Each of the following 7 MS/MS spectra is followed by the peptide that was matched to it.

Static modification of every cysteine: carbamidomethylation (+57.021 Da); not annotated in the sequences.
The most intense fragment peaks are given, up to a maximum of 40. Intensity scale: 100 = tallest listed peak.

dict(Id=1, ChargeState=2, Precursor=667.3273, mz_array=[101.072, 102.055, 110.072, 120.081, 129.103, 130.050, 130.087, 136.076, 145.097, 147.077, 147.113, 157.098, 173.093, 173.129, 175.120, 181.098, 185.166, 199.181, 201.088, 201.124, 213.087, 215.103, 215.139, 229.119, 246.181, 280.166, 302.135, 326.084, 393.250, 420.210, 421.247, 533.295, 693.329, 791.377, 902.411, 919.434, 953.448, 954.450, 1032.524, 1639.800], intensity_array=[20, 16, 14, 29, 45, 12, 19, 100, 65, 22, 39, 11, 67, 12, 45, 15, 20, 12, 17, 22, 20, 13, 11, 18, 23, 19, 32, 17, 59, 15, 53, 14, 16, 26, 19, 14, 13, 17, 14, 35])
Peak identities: 147.11 y(1) | 420.21 y(4) | 533.30 y(5) | 791.38 y(7) | 919.43 y(8) | 1032.52 y(9) | 173.09 b(2) | 302.14 b(3) | 129.10 y(1)-H2O | 130.09 y(1)-NH3 | 902.41 y(8)-NH3 | 145.10 a(2) | 101.07 imm. Q | 102.06 imm. E
Best match: TAELQEELSGEK
Conf.: firm
Other possibilities: none
Modifications: none
From protein: Centromere protein F (CENPF, P49454)
Observed mass: 1332.640 Da

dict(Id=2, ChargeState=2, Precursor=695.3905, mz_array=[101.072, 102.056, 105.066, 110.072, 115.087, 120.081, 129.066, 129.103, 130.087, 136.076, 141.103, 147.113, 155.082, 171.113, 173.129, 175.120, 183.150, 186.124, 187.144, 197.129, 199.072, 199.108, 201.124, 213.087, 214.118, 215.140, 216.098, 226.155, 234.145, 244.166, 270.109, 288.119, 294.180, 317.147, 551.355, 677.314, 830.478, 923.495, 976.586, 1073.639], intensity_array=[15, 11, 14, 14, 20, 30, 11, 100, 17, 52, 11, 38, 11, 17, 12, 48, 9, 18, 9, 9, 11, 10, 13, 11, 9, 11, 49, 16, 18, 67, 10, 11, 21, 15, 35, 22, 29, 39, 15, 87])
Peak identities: 147.11 y(1) | 244.17 y(2) | 551.36 y(5) | 976.59 y(10) | 1073.64 y(11) | 216.10 b(2) | 317.15 b(3) | 129.10 y(1)-H2O | 130.09 y(1)-NH3 | 226.16 y(2)-H2O | 199.07 b(2)-NH3 | 101.07 imm. Q
Best match: SQTPPGVATPPIPK
Conf.: good
Other possibilities: none
Modifications: none
From protein: Mediator of RNA polymerase II transcription subunit 1 (MED1, Q15648)
Observed mass: 1388.766 Da

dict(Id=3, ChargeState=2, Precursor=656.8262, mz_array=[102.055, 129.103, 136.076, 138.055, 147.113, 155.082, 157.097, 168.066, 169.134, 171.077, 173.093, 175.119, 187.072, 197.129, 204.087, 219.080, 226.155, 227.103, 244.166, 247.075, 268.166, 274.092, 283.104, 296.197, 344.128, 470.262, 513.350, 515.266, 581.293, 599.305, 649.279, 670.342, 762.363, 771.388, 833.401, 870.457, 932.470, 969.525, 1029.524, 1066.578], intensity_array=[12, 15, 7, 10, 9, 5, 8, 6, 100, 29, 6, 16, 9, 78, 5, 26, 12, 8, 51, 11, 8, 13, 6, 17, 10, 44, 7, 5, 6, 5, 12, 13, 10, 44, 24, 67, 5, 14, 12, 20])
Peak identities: 147.11 y(1) | 244.17 y(2) | 470.26 y(4) | 599.31 y(5) | 670.34 y(6) | 771.39 y(7) | 870.46 y(8) | 969.53 y(9) | 1066.58 y(10) | 247.08 b(2) | 344.13 b(3) | 129.10 y(1)-H2O | 226.16 y(2)-H2O | 581.29 y(5)-H2O | 219.08 a(2) | 155.08 int. TA-H2O | 169.13 int. PV-CO | 173.09 int. TA | 197.13 int. PV | 227.10 int. EP | 296.20 int. PVV | 102.06 imm. E
Best match: DMPVVTAEPEPK
Conf.: firm
Other possibilities: none
Modifications: none
From protein: NK-tumor recognition protein (NKTR, P30414)
Observed mass: 1311.638 Da

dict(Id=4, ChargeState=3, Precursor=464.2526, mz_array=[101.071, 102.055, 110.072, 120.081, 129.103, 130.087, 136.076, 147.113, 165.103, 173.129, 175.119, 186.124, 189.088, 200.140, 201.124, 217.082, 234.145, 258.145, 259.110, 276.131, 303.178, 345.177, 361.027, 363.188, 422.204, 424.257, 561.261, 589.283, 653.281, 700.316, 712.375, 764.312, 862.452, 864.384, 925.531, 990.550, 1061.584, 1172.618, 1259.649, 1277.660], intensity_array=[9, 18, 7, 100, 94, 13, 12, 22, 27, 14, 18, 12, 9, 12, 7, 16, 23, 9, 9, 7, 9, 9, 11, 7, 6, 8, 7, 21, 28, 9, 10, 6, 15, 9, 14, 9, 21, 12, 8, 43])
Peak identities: 147.11 y(1) | 234.15 y(2) | 363.19 y(3) | 862.45 y(7) | 990.55 y(8) | 1061.58 y(9) | 1277.66 y(11) | 201.12 b(2) | 129.10 y(1)-H2O | 130.09 y(1)-NH3 | 345.18 y(3)-H2O | 1172.62 y(10)-H2O | 1259.65 y(11)-H2O | 173.13 a(2) | 102.06 imm. E
Best match: ISEAKEELKESK
Conf.: firm
Other possibilities: none
Modifications: none
From protein: M-phase phosphoprotein 8 (MPHOSPH8, Q99549)
Observed mass: 1389.736 Da

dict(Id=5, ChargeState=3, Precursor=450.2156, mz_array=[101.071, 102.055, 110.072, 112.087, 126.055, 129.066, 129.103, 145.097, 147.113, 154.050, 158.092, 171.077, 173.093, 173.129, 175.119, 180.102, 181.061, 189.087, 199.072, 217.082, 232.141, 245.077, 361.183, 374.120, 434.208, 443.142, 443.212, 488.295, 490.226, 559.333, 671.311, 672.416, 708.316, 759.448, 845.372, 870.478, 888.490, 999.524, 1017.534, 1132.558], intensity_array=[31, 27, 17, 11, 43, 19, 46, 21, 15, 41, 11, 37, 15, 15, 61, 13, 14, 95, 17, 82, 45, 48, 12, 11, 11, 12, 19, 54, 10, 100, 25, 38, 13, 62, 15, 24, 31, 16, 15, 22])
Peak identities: 175.12 y(1) | 488.30 y(4) | 559.33 y(5) | 672.42 y(6) | 759.45 y(7) | 888.49 y(8) | 1017.53 y(9) | 1132.56 y(10) | 217.08 b(2) | 158.09 y(1)-NH3 | 870.48 y(8)-H2O | 999.52 y(9)-H2O | 199.07 b(2)-H2O | 443.14 b(4)-H2O | 189.09 a(2) | 129.07 int. AG | 245.08 int. ED | 374.12 int. EDE | 101.07 imm. Q | 102.06 imm. E | 112.09 imm. R-NH3
Best match: SEDEESLAGQKR
Conf.: firm
Other possibilities: none
Modifications: none
From protein: Microspherule protein 1 (MCRS1, Q96EZ8)
Observed mass: 1347.625 Da

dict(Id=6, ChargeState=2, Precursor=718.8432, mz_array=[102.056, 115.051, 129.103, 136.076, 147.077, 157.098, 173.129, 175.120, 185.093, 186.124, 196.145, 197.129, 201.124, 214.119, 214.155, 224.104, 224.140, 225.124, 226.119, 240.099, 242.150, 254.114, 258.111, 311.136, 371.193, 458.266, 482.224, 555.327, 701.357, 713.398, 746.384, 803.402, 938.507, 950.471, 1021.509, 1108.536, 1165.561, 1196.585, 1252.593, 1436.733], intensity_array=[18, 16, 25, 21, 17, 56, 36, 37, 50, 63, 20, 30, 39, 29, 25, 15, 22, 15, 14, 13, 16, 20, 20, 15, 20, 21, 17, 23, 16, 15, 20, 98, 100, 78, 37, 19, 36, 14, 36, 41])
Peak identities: 175.12 y(1) | 746.38 y(6) | 803.40 y(7) | 950.47 y(8) | 1021.51 y(9) | 1108.54 y(10) | 1165.56 y(11) | 1252.59 y(12) | 185.09 b(2) | 254.11 b(3)-H2O | 311.14 b(4)-H2O | 157.10 a(2) | 240.10 int. QE-H2O | 258.11 int. QE | 102.06 imm. E
Best match: SPSGSAFGSQENLR
Conf.: firm
Other possibilities: none
Modifications: none
From protein: Dedicator of cytokinesis protein 7 (DOCK7, Q96N67)
Observed mass: 1435.672 Da

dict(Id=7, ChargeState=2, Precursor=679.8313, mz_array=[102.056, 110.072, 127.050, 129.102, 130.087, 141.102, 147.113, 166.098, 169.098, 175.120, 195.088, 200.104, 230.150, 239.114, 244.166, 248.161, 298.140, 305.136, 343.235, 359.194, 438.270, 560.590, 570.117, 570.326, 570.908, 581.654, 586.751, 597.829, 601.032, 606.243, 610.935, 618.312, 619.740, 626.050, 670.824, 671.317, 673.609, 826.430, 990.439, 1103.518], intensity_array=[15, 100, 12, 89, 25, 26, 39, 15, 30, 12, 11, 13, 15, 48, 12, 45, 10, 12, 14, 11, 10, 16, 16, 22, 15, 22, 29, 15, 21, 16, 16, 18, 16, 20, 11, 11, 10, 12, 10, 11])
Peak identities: 147.11 y(1) | 248.16 y(2) | 239.11 b(2) | 129.10 y(1)-H2O | 130.09 y(1)-NH3 | 230.15 y(2)-H2O | 359.19 y(3)-H2O | 1103.52 y(11)-NH3 | 670.82 precursor-H2O 2+ | 671.32 precursor-NH3 2+ | 102.06 imm. E | 110.07 imm. H
Best match: HTQAGEGTSLETK
Conf.: good
Other possibilities: none
Modifications: none
From protein: Treslin (TICRR, Q7Z2Z1)
Observed mass: 1357.648 Da

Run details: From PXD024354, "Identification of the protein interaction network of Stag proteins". Species sampled: Homo sapiens. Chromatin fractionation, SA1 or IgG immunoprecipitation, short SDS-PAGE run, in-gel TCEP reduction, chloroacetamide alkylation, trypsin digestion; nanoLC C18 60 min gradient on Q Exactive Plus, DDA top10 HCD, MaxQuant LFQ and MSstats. Protease: trypsin. Where isotope peaks gave a fragment's charge, it was converted to its singly charged m/z.